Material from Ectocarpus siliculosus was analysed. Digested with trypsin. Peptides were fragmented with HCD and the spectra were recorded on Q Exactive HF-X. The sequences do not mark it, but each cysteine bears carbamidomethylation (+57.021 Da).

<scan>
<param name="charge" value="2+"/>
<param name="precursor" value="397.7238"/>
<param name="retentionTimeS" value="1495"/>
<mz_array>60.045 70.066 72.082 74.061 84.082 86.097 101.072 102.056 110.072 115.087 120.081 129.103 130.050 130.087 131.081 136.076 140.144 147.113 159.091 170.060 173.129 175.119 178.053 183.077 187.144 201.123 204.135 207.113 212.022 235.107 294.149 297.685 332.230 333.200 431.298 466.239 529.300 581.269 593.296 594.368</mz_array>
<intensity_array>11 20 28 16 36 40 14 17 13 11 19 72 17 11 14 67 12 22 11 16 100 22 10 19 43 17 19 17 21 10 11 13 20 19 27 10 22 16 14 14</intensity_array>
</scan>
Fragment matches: y1-H2O (129.10), imm. Y (136.08), imm. K-NH3 (84.08), imm. V (72.08), y4 (431.30), y1 (147.11), y3 (332.23), y2 (204.14), b2-H2O (183.08), y6^2 (333.20), a1 (102.06), b1 (130.05), y5 (594.37), y5^2 (297.69), imm. S (60.05), y1-NH3 (130.09)
Possible sequences:
1. [+42.0106]-SAYVKGK | 99%
Monoisotopic mass: 793.4334 Da
Mass error: -0.4 ppm
Share of listed intensity explained: 45%
Backbone bonds with an ion: 6 of 6
Protein match: Small ribosomal subunit protein uS10 domain-containing protein (Esi_0164_0028, D7FM69)
Precursor neutral mass: 793.433 Da